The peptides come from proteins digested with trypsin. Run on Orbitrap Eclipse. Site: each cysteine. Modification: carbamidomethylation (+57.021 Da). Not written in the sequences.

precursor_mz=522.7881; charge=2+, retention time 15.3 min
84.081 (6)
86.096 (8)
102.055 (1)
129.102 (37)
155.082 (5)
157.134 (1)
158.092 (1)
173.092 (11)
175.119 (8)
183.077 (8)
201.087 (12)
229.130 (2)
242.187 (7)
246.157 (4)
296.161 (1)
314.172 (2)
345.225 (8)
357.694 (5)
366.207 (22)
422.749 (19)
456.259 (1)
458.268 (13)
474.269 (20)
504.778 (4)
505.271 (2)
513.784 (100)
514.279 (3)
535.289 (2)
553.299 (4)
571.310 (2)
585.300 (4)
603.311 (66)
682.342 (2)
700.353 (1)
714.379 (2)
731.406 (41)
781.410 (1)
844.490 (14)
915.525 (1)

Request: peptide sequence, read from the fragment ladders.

At charge 2+, a precursor m/z of 522.7881 gives a neutral mass of 1043.562 Da.

y series, reading in from the C-terminus, initial value water plus a proton (19.018):
y1 175.119: +156.101 = R
y2 246.157: +71.038 = A
y3 345.225: +99.068 = V
y4 474.269: +129.044 = E
y5 603.311: +129.042 = E
y6 731.406: +128.095 = K
y7 844.490: +113.084 = L/I
y8 915.525: +71.035 = A
Final y -> MH+: 129.04 = E

b series (read from the N-terminus; start 1.007, a proton):
b2 201.087: +200.080 = maybe A + E; order not shown
b3 314.172: +113.085 = L/I
b5 571.310: +257.138 = maybe E + K, or R + T; order not shown
b6 700.353: +129.043 = E
Remainder from the last b ion to MH+ minus water: 326.21 = a gap, not read here

Match = EALKEEVAR, mass (calc.) = 1043.561 Da. The steps do not tell L from I, so the letters chosen there are not shown by the ladders.

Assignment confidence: confident
Ion assignments:
  513.784 precursor-H2O^2
  603.311 y5
  731.406 y6
  366.207 y6^2
  474.269 y4
  422.749 y7^2
  844.490 y7
  458.268 y8^2
  201.087 b2
  173.092 a2
  183.077 b2-H2O
  175.119 y1
  345.225 y3
  86.096 imm. L/I
  242.187 int LK
  84.081 imm. K-NH3
  357.694 y6-NH3^2
  553.299 b5-H2O
  246.157 y2
  585.300 y5-H2O
  514.279 precursor-NH3^2
  571.310 b5
  229.130 y2-NH3
  314.172 b3
  682.342 b6-H2O
  714.379 y6-NH3
  158.092 y1-NH3
  296.161 b3-H2O
  102.055 a1
  456.259 y4-H2O
  700.353 b6
  915.525 y8
  781.410 b7-H2O